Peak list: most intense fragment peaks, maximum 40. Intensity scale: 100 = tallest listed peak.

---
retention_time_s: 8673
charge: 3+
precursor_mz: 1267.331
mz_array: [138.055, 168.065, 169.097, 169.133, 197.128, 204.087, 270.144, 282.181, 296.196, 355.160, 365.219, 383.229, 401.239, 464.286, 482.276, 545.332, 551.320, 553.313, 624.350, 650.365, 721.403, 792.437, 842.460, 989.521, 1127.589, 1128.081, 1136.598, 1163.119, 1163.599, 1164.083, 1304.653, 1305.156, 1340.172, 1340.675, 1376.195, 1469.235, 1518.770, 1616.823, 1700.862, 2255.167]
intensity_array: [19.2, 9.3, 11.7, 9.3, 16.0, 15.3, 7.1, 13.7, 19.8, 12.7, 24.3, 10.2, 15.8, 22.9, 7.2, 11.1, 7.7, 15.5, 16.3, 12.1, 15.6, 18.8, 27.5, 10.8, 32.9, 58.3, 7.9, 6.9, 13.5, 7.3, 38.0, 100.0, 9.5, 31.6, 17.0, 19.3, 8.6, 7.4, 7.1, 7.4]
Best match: VSLTPAPVVWAAPGEAPPELLC[Carbamidomethyl]LASHFFPAEGLEVK - 0.90
Chemical formula: C178H271N41O49S | Theoretical neutral mass: 3798.9695 Da | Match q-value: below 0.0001 | Source protein: Tapasin (Tapbp, Q9R233) | Protein positions: 297-332 | Species: Mus musculus | Neutral mass: 3798.971 Da
Annotation: y24(2+) M+1 at 1305.16 | y24(2+) at 1304.65 | y20(2+) at 1127.59 | y8 at 842.46 | internal-PAPV at 365.22 | internal-PAPVV at 464.29 | internal-PVV at 296.20 | internal-PVVWAA at 624.35 | b4 at 401.24 | internal-PVVWA at 553.31 | b3-18 at 282.18 | internal-APGE at 355.16 | internal-PAPVVW at 650.37 | b2-18 at 169.10 | y5 at 545.33 | y9 at 989.52 | b4-18 at 383.23 | y25(2+) at 1340.17 | y10 at 1136.60 | b6-18 at 551.32 | internal-PVVW at 482.28 | internal-TPA at 270.14 | y21(2+) at 1163.12

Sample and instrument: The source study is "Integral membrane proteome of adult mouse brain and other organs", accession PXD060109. Sample organism: Mus musculus. Experimental condition: genotype: wild type; material: lung; extract: integral membrane fraction (carbonate-extracted); time: adult. Proteolysis was carried out with trypsin.